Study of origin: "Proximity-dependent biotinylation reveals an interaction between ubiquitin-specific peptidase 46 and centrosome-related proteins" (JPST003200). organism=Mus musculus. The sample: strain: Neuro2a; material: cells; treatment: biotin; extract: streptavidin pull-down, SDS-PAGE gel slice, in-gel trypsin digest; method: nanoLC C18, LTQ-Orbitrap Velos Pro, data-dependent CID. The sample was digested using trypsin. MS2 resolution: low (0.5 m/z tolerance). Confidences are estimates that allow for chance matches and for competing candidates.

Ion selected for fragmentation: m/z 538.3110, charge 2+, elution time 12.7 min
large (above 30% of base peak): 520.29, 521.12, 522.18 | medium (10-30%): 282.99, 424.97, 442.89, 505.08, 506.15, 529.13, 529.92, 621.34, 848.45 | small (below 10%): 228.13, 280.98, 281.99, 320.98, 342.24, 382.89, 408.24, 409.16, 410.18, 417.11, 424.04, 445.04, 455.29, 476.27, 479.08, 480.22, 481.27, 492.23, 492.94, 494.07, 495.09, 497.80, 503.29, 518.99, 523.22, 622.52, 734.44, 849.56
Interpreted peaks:
- y3 +FDK, 409.16
- y5 +VL, 621.34
- y6 +L, 734.44
- y7 +N, 848.45
- y7 2+, 424.97
- b2 +LN, 228.13
- b3 +N, 342.24
- b4 +L, 455.29
- parent-H2O 2+, 529.13
- y5 13C, 622.52
- y7 13C, 849.56
Plausible peptides:
  LNNLVLFDK (very likely)
Chemical formula: C50H82N12O14 | Monoisotopic mass: 1074.6073 Da | Matched intensity: 19% | Cleavages seen: 4 of 8 | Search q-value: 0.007 | Protein: Small ribosomal subunit protein eS25 (Rps25, P62852) | Position in protein: 44-52 | Protein's organism: Mus musculus | Residues whose order the peaks leave open: L1-N2, V5-L6, F7-K9